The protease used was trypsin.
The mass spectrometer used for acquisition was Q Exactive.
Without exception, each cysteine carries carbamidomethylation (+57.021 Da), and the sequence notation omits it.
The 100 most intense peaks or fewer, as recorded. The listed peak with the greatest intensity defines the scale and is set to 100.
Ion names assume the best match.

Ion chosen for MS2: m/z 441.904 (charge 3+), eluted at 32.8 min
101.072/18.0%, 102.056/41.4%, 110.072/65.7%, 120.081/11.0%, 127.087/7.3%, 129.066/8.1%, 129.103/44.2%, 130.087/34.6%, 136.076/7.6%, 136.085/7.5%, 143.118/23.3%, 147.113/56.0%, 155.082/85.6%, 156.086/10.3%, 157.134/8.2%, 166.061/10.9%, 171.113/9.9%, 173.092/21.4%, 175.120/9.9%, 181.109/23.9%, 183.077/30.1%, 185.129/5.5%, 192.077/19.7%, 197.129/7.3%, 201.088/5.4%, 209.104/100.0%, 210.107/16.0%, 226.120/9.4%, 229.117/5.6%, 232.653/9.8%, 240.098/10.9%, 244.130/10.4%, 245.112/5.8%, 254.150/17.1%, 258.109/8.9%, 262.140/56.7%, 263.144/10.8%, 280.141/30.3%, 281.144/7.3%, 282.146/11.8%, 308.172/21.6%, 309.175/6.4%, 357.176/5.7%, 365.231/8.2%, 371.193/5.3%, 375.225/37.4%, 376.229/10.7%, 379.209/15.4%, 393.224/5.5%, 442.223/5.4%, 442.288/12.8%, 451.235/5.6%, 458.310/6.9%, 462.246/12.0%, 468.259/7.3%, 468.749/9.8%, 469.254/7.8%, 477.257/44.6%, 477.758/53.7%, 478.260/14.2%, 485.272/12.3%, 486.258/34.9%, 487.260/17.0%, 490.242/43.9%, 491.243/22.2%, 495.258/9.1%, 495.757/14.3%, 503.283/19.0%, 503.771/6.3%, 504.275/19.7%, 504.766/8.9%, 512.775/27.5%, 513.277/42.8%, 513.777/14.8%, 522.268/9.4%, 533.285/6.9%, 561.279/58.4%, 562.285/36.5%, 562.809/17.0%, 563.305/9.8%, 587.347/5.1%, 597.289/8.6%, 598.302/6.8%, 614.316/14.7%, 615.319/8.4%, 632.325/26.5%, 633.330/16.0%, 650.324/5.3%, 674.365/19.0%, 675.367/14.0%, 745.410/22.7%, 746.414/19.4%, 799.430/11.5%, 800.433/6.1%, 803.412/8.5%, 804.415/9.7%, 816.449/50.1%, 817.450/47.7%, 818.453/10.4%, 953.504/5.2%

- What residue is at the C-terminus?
  K, that is, lysine.

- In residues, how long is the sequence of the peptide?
  Length: 12 residues.

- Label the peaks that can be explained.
  - 147.11: y1 +K
- 262.14: y2 +D
- 375.23: y3 +L
- 503.28: y4 +Q
- 632.33: y5 +E
- 745.41: y6 +I
- 816.45: y7 +A
- 953.50: y8 +H
- 477.26: y8²⁺
- 512.78: y9²⁺ +A
- 201.09: b2 +EA
- 371.19: b4 +VA
- 129.10: y1-H2O
- 130.09: y1-NH3
- 244.13: y2-H2O
- 245.11: y2-NH3
- 485.27: y4-H2O
- 486.26: y4-NH3
- 614.32: y5-H2O
- 503.77: y9-H2O²⁺
- 183.08: b2-H2O
- 282.15: b3-H2O
- 490.24: b5-H2O
- 561.28: b6-H2O
- 674.37: b7-H2O
- 803.41: b8-H2O
- 102.06: a1
- 173.09: a2
- 143.12: internal-AV-CO
- 157.13: internal-AI-CO
- 171.11: internal-AV
- 181.11: internal-AH-CO
- 185.13: internal-AI
- 209.10: internal-AH
- 229.12: internal-LD
- 240.10: internal-EQ-H2O
- 258.11: internal-EQ
- 280.14: internal-AHA
- 308.17: internal-VAH
- 357.18: internal-QLD
- 379.21: internal-AVAH
- 393.22: internal-AHAI
- 101.07: Imm-Q
- 110.07: Imm-H
- 210.11: internal-AH M+1
- 263.14: y2 M+1
- 281.14: internal-AHA M+1
- 309.18: internal-VAH M+1
- 376.23: y3 M+1
- 477.76: y8²⁺ M+1
- 478.26: y8²⁺ M+2
- 487.26: y4-NH3 M+1
- 491.24: b5-H2O M+1
- 562.29: b6-H2O M+1
- 615.32: y5-H2O M+1
- 633.33: y5 M+1
- 675.37: b7-H2O M+1
- 746.41: y6 M+1
- 817.45: y7 M+1
- 818.45: y7 M+2

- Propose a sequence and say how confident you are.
  EAVAHAIEQLDK, probability 99%

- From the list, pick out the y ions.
  y1, y2, y3, y4, y5, y6, y7, y8 and y9.

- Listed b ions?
  b2 and b4.

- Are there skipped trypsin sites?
  It has none.